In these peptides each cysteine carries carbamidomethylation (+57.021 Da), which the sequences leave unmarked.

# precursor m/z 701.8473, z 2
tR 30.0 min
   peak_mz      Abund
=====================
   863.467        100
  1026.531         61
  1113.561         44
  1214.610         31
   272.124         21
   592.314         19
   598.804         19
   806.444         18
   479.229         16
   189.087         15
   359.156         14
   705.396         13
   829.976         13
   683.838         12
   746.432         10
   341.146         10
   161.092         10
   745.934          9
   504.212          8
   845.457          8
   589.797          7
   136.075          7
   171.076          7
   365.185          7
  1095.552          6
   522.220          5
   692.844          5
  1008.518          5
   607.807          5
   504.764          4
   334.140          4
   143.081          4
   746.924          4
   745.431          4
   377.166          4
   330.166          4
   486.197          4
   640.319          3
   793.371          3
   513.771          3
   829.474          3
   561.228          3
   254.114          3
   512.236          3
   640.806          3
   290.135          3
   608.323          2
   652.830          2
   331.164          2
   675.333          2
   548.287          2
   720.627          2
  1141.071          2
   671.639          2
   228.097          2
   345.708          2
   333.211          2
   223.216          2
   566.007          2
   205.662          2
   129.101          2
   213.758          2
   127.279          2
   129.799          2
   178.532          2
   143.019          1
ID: STTSYGTIINSMK
Conf.: 0.99
Explained intensity: 76%
Bond coverage: 9 of 12
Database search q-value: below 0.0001
From protein: Leucine-specific-binding protein (livK, A0A0D8FQH3)
Taxon: Ferrimicrobium acidiphilum
Peak labels: y_1-18 (129.101), Y immonium (136.075), a_2 (161.092), b_2-18 (171.076), b_2 (189.087), b_3-18 (272.124), b_3 (290.135), b_4-18 (359.156), y_3 (365.185), b_4 (377.166), y_4 (479.229), y_9-18^2+ (504.764), y_9^2+ (513.771), b_5-18 (522.220), y_5 (592.314), y_11-18^2+ (598.804), y_11^2+ (607.807), prec-18^2+ (692.844), y_6 (705.396), b_8-18 (793.371), y_7 (806.444), y_8-18 (845.457), y_8 (863.467), y_9-18 (1008.518), y_9 (1026.531), y_10-18 (1095.552), y_10 (1113.561), y_11 (1214.610)

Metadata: The sample was taken from Ferrimicrobium acidiphilum DSM 19497. The sample was digested using trypsin. The peptide ions were fragmented by HCD; the mass spectrometer was Orbitrap Fusion.